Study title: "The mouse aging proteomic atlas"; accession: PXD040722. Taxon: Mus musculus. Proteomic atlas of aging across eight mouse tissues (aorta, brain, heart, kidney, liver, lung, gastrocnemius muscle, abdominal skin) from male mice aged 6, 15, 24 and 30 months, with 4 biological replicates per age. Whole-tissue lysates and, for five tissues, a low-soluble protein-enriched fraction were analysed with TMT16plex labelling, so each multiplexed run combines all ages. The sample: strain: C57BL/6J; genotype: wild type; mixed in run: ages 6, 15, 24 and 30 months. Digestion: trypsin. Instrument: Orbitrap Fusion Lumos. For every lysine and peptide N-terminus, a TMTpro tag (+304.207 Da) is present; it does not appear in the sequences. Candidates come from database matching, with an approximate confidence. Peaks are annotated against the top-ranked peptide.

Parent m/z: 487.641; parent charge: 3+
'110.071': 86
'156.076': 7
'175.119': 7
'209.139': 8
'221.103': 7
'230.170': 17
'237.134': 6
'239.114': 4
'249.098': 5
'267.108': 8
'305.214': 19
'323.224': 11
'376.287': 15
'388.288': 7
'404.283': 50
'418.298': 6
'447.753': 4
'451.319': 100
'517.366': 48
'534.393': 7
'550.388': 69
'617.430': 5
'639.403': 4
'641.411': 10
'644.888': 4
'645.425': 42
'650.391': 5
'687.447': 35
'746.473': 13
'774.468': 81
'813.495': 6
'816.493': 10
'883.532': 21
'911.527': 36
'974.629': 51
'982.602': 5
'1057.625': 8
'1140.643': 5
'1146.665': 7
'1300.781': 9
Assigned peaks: 451.319: y1 +K, 550.388: y2 +V, 687.447: y3 +H, 816.493: y4 +E, 1057.625: y6 +LQ, 404.283: b1 +V, 517.366: b2 +L, 645.425: b3 +Q, 774.468: b4 +E, 911.527: b5 +H, 447.753: b5-NH3²⁺, 376.287: a1, 617.430: a3, 746.473: a4, 883.532: a5, 209.139: internal-HV-CO, 237.134: internal-HV, 239.114: internal-EH-CO, 249.098: internal-EH-H2O, 267.108: internal-EH, 110.071: imm. H, 305.214: intact tag
Peptide: VLQEHVK
Conf.: very high
Lower-ranked matches: none close
Calculated mass: 1459.9008 Da | Intensity explained: 79% | Bonds covered: 6 of 6 | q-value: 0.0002 | Taxon: Mus musculus | Precursor neutral mass: 1459.901 Da | Order not shown by the fragments: none